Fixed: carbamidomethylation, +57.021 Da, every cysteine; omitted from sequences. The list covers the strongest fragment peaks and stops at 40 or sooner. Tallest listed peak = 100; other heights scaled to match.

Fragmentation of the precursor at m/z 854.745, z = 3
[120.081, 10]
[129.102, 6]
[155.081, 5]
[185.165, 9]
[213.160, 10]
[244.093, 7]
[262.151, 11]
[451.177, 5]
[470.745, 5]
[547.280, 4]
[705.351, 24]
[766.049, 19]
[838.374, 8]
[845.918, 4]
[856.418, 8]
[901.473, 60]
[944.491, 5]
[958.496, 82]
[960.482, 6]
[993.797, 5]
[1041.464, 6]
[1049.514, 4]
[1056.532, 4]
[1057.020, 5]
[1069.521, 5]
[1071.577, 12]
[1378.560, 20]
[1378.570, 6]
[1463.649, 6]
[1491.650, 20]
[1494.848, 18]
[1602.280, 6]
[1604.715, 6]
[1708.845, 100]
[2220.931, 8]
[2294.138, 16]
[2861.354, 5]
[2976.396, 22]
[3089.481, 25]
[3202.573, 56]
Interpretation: ESFSPEEKEEGELIGPVGTGLDSR
Confidence: probable, 90%
PTMs: none | Explained intensity: 42% | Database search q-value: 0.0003 | Protein: Protein AHNAK2 (AHNAK2, Q8IVF2) | Residues: 5738-5761 | Species: Homo sapiens | Measured neutral mass: 2561.213 Da | Stretches of unproven order: E1-S4, P5-E12, P16-V17, G18-T19, G20-D22, S23-R24
Assigned peaks: immonium F at 120.081; internal GP at 155.081; y_2 at 262.151; b_4 at 451.177; y_10-H2O²⁺ at 470.745; y_5 at 547.280; y_7 at 705.351; y_9 at 901.473; y_10 at 958.496; y_20²⁺ at 1056.532; y_11 at 1071.577; b_12 at 1378.560; a_13 at 1463.649; b_13 at 1491.650; b_14 at 1604.715

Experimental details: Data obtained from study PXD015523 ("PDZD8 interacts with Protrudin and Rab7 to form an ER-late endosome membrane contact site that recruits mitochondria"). The origin of the sample is Homo sapiens. Sample conditions: strain: HCT116; material: cells; treatment: DSP crosslinking; extract: immunoprecipitation, on-bead tryptic digest. Digestion was done with trypsin. Spectrometer: Q Exactive Plus. Multiply charged fragments may be listed at their singly charged m/z, since the data were charge-deconvoluted.